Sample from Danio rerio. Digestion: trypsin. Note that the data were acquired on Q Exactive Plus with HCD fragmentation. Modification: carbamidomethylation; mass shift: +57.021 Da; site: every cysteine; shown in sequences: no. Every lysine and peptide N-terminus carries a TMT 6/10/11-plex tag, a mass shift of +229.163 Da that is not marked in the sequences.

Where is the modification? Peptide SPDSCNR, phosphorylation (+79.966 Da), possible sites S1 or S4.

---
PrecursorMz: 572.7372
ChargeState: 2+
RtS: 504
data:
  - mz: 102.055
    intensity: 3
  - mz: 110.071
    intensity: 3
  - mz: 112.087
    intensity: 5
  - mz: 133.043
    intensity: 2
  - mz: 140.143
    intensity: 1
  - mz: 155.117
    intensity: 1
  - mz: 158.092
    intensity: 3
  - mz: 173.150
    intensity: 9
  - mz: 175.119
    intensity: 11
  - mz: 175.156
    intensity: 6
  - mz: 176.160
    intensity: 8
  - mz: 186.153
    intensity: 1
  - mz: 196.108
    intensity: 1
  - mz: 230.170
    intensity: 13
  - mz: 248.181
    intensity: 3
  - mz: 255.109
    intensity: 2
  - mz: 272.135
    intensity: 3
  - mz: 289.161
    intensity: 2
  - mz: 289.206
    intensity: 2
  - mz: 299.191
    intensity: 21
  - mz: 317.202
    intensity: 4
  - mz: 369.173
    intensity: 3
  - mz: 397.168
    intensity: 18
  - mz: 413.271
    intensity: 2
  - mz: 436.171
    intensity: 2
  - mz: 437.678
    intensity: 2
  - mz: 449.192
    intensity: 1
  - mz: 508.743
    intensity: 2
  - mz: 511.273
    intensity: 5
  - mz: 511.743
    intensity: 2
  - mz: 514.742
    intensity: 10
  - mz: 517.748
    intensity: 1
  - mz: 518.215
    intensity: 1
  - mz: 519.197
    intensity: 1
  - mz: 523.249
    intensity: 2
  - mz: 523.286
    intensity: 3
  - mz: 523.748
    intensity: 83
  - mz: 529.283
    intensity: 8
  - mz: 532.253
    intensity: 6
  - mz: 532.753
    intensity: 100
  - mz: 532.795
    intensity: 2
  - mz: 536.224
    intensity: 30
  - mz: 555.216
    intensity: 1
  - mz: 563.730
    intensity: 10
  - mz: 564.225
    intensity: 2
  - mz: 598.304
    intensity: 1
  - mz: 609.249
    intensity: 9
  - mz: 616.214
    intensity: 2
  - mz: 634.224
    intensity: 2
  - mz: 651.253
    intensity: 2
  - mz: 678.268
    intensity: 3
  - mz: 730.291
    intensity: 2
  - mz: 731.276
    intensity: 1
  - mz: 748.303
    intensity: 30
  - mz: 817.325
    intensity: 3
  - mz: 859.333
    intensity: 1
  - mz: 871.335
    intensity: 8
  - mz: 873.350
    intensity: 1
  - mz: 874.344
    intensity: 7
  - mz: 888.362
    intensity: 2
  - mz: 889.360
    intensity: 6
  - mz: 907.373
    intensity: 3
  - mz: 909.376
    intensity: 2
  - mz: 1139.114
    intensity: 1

The observation of b1 at 397.168, y4 at 536.224 and y6 at 748.303 is consistent with S1 and inconsistent with S4. The site is S1, and the peptide is written S(ph)PDSCNR.

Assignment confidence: 0.99
Marked peaks: 112.087 (Imm-R-NH3); 133.043 (Imm-C(cam)); 158.092 (y1-NH3); 175.119 (y1); 230.170 (whole tag); 272.135 (y2-NH3); 289.161 (y2); 369.173 (a1); 397.168 (b1); 449.192 (y3); 511.273 (b3-H3PO4); 518.215 (y4-H2O); 519.197 (y4-NH3); 523.748 (p-H3PO4 2+); 536.224 (y4); 563.730 (p-H2O 2+); 564.225 (p-NH3 2+); 598.304 (b4-H3PO4); 609.249 (b3); 634.224 (y5-NH3); 651.253 (y5); 678.268 (b4-H2O); 730.291 (y6-H2O); 731.276 (y6-NH3); 748.303 (y6)